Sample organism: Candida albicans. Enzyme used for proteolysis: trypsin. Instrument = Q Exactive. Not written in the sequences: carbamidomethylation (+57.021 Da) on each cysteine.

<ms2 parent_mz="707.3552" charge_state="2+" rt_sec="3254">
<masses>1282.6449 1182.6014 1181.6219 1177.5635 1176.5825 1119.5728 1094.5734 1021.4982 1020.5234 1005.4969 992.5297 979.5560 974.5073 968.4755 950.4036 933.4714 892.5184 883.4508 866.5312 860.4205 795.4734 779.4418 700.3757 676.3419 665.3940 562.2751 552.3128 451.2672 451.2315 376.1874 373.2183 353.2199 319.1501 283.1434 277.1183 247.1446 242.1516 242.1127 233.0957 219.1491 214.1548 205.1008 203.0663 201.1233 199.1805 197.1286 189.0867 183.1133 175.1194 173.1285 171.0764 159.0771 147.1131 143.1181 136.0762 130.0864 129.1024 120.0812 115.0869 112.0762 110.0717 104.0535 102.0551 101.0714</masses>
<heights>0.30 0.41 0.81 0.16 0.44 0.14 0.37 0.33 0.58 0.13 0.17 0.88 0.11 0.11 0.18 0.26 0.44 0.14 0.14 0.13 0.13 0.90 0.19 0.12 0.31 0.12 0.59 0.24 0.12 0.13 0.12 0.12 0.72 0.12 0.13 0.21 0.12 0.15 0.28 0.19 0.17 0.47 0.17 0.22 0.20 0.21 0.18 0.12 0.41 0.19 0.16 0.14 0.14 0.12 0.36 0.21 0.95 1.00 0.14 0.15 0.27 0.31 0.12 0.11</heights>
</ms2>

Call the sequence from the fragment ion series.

The precursor m/z of 707.3552 at charge 2+ translates to a neutral mass of 1412.696 Da.

y series, read from the C-terminus, beginning at water plus a proton (19.018):
y1 175.1194: +156.1016 = R
y3 451.2672: +276.1478 = a mass that would fit L/I + Y
y4 552.3128: +101.0456 = T
y5 665.3940: +113.0812 = L/I
y6 779.4418: +114.0478 = N
y7 892.5184: +113.0766 = L/I
y8 979.5560: +87.0376 = S
y9 1094.5734: +115.0174 = D
y10 1181.6219: +87.0485 = S
Spacing between the final y ion and MH+: 232.08 = a mass that would fit M + T

Partial sequence: [232.08]SDSLNLT[276.1478]R. Any L could be I.

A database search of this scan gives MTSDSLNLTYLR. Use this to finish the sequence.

MT accounts for the 232.08 gap (calc. 232.088).
YL accounts for the 276.1478 gap (calc. 276.147).
The whole peptide comes to 1412.697 Da, against 1412.696 measured.

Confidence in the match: very high
Labelled peaks:
- 104.0535: Imm-M
- 136.0762: Imm-Y
- 175.1194: y1
- 205.1008: a2
- 233.0957: b2
- 451.2672: y3
- 552.3128: y4
- 665.3940: y5
- 779.4418: y6
- 892.5184: y7
- 979.5560: y8
- 1094.5734: y9
- 1181.6219: y10
- 1282.6449: y11